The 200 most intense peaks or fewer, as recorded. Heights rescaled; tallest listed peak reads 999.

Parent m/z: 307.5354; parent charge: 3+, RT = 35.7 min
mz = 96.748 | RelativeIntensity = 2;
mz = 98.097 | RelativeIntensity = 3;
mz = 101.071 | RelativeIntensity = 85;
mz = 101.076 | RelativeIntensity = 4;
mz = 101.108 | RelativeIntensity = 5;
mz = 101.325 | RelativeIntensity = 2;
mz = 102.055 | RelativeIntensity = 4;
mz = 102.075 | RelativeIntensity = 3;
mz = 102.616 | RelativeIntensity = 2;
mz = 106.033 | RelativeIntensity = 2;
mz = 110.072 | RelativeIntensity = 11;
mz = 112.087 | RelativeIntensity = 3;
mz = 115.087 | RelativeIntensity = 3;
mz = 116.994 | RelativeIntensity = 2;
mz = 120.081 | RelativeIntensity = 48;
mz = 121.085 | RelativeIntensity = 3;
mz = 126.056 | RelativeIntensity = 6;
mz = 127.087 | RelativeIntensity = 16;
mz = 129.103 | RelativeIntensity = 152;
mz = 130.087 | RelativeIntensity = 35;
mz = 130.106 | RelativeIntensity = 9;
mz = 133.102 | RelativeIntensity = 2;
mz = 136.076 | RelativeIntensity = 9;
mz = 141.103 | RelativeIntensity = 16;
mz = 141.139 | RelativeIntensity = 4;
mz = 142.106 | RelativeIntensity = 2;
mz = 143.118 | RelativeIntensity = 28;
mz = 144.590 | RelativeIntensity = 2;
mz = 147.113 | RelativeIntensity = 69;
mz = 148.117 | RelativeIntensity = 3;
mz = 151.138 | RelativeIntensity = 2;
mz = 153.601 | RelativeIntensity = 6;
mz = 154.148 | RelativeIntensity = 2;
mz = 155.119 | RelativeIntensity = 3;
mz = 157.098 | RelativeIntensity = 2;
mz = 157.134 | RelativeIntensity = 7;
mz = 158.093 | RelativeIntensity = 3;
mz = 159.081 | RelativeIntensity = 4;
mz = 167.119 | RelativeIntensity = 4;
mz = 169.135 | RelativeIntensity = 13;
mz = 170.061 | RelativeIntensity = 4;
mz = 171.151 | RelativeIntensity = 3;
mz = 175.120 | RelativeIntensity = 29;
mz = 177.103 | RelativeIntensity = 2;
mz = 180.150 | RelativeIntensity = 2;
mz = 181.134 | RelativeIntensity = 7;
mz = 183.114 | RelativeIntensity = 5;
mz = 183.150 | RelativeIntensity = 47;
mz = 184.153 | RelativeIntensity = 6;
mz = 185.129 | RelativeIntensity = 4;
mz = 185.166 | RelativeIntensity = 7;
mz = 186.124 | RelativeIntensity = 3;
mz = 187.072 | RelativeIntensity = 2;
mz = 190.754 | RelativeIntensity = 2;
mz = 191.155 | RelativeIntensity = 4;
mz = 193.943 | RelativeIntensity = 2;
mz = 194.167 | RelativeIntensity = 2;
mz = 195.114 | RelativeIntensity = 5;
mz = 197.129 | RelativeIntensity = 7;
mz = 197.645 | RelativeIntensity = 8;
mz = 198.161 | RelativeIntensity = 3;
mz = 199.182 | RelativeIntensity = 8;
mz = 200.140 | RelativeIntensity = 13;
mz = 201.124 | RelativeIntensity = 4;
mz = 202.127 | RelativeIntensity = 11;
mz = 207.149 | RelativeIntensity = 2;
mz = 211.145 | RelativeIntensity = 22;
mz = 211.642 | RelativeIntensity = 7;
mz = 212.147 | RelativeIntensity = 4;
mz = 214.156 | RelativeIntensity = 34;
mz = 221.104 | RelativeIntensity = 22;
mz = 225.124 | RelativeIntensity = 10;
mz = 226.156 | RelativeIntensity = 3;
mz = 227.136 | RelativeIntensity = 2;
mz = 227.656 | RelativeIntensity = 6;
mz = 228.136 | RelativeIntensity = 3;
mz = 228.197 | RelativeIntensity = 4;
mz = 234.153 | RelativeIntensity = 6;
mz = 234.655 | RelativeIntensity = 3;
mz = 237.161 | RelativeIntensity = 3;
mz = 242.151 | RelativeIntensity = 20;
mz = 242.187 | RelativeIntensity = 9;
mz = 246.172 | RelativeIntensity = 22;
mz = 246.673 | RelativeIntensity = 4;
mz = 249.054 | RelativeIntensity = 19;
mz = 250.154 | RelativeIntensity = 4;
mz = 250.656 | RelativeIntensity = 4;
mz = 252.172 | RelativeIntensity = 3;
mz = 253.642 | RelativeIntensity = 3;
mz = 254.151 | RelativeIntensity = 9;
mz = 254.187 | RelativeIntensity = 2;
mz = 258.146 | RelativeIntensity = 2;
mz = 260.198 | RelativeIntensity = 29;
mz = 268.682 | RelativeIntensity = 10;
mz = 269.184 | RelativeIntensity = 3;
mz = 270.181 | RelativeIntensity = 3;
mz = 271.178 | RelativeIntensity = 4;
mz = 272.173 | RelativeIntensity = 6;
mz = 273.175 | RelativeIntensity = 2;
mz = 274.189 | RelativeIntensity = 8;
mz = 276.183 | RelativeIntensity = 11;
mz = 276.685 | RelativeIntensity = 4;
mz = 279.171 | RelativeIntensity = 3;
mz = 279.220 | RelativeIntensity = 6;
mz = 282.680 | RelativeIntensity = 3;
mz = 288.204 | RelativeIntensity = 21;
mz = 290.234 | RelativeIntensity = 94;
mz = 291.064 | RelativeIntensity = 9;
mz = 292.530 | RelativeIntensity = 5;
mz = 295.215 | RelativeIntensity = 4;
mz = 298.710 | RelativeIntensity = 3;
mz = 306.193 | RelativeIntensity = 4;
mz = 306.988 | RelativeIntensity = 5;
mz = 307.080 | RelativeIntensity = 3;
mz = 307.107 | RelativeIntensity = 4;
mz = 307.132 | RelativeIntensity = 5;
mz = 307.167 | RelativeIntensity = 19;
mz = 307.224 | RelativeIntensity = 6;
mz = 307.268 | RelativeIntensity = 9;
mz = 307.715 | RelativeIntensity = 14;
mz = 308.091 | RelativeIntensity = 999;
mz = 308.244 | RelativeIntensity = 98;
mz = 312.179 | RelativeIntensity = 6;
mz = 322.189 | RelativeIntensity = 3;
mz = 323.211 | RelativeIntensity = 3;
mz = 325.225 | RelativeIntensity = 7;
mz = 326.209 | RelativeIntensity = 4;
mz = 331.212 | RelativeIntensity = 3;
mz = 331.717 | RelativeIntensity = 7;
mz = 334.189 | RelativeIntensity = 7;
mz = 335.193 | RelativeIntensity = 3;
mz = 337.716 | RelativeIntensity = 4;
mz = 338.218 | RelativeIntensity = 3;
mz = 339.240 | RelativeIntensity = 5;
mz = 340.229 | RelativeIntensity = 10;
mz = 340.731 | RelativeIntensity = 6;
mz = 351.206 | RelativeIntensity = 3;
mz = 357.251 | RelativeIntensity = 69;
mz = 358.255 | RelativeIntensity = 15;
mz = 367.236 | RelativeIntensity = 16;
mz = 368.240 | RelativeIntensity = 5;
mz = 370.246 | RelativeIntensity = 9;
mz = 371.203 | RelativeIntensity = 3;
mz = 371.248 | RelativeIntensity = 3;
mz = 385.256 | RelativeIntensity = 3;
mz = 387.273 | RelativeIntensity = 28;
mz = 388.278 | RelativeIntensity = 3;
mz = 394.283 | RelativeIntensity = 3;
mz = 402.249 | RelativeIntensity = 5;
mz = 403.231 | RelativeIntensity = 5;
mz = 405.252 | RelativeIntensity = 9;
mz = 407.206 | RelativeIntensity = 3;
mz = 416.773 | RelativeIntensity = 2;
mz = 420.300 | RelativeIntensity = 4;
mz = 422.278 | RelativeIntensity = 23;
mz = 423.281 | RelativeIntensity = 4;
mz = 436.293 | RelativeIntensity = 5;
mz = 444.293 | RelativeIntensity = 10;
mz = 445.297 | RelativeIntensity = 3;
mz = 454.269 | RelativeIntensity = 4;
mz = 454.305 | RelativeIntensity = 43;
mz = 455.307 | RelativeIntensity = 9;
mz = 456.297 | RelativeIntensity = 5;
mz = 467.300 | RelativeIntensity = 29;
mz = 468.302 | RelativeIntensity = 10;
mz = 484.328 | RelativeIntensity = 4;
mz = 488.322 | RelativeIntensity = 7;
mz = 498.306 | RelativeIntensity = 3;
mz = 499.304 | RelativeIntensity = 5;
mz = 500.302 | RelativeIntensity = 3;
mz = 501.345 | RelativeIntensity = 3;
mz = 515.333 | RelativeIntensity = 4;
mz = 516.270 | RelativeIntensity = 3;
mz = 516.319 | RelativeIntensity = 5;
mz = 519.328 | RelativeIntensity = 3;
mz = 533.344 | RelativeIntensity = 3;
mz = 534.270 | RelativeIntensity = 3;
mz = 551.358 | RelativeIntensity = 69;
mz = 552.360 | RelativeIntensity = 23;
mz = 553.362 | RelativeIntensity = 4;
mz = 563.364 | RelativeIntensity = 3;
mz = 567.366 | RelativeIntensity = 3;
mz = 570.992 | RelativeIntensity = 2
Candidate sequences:
  [Carbamidomethyl]-ALKPPPIK: 0.70
Neutral mass: 919.584 Da
Assigned peaks: y1-18 129.10 | a1 101.07 | y5 551.36 | y3 357.25 | y1 147.11 | y4 454.31 | y1-17 130.09 | a2 214.16 | b4 467.30 | y2 260.20 | y5 iso1 552.36 | b2 242.15 | y3 iso1 358.26 | y5^2 276.18 | y6^2 340.23 | b4 iso1 468.30 | y2-18 242.19 | b3 370.25 | int(PPPI) 405.25 | y1-18 iso1 130.11 | y4 iso1 455.31 | y6-17^2 331.72 | y4^2 227.66 | y6^2 iso1 340.73 | b4^2 234.15 | imm. K 101.11 | y3-18 339.24 | y4-18 436.29 | y5 iso2 553.36 | y5^2 iso1 276.69 | b5^2 282.68 | int(KPP) 323.21 | y1 iso1 148.12 | b4^2 iso1 234.66 | b3 iso1 371.25

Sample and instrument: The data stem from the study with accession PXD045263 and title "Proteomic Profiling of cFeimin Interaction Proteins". Species sampled: Homo sapiens. Recorded for this sample: strain: HSkMC; material: skeletal muscle cells; genotype: overexpression of Flag-tagged cFeimin; treatment: adenoviral infection; bait Flag-cFeimin; time: 48 h differentiation; extract: anti-Flag (DYKDDDK) agarose pull-down; fraction: gel region 50-75 kDa. The digest was prepared with trypsin. The instrument in this experiment was Orbitrap Fusion; ions were fragmented by HCD.